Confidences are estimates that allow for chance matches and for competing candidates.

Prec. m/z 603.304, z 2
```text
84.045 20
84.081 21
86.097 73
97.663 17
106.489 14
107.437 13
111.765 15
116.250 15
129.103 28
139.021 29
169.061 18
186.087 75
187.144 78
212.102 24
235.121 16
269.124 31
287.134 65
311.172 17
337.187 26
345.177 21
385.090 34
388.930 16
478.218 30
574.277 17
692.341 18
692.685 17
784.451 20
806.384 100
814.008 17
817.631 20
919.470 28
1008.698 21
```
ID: ANTINTIDESK, probability 99%
Modifications: none
Cleavages seen: 5 of 10
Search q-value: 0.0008
Precursor neutral mass: 1204.593 Da
Order taken from the database: A1-N2, T6-I7, D8-K11
Peak labels: 806.384 = y7, 186.087 = b2, 86.097 = imm. L/I, 287.134 = b3, 269.124 = b3-H2O, 478.218 = y4, 129.103 = y1-H2O, 919.470 = y8, 345.177 = y3-H2O, 84.081 = imm. K-NH3, 84.045 = imm. E-H2O, 169.061 = b2-NH3, 692.341 = y6, 574.277 = y5-NH3

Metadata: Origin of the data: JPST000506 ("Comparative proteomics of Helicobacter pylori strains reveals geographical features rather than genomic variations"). Conditions of this sample: organism: Helicobacter pylori. The digestion used trypsin.